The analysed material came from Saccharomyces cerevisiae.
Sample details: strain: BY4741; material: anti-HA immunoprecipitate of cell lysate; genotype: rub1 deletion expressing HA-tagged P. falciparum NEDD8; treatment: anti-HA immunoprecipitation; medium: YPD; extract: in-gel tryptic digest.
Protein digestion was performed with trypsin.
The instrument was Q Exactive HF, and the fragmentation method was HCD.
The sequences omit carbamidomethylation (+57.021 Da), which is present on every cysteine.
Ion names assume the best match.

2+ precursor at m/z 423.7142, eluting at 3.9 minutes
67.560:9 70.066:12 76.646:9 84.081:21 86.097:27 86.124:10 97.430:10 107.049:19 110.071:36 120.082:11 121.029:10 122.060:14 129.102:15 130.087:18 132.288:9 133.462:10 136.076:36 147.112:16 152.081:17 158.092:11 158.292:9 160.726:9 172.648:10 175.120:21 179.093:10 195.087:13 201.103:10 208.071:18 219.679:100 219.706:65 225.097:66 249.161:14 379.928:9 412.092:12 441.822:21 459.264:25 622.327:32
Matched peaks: 175.120 is y1 +R, 459.264 is y5, 622.327 is y6 +Y, 225.097 is b2 +SH, 158.092 is y1-17, 86.097 is imm. L/I, 110.071 is imm. H, 136.076 is imm. Y
Possible identities:
1. SHYGGGLR | 0.90
PTMs: none
Precursor error: -0.7 ppm
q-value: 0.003
Protein match: Prolyl 3,4-dihydroxylase TPA1 (TPA1, P40032)
Taxon: Saccharomyces cerevisiae
Order not shown by the fragments: S1-H2, G4-L7